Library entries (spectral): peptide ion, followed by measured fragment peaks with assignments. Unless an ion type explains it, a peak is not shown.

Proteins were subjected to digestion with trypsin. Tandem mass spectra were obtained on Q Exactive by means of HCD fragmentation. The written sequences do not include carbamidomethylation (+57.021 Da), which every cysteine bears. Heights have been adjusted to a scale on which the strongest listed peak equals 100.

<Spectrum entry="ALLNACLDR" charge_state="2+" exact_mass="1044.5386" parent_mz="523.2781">
<x>86.0970 87.0559 88.0399 157.1334 158.0922 175.1188 185.1283 186.0873 199.1801 200.1392 227.1741 228.1341 290.1443 298.2116 299.1712 403.2307 431.2153 563.2612 634.2960 731.3105 748.3389 844.3945 845.4024 861.4205</x>
<h>100.0 1.5 2.7 47.8 1.5 15.2 36.3 2.8 7.2 2.8 2.6 8.5 3.9 4.1 2.8 5.0 1.5 12.7 16.4 4.0 37.9 2.6 2.6 24.3</h>
<label>"imm L/I" "imm N" "imm D" "a2" "y1-NH3" "y1" "b2" "int(NA)" "int(LL-CO)" "int(LN-CO)" "int(LL)" "int(LN)" "y2" "b3" "int(LNA)" "y3" "y7(2+)" "y4" "y5" "y6-NH3" "y6" "y7-NH3" "y7-NH3 isotope" "y7"</label>
</Spectrum>
Confidence: 99%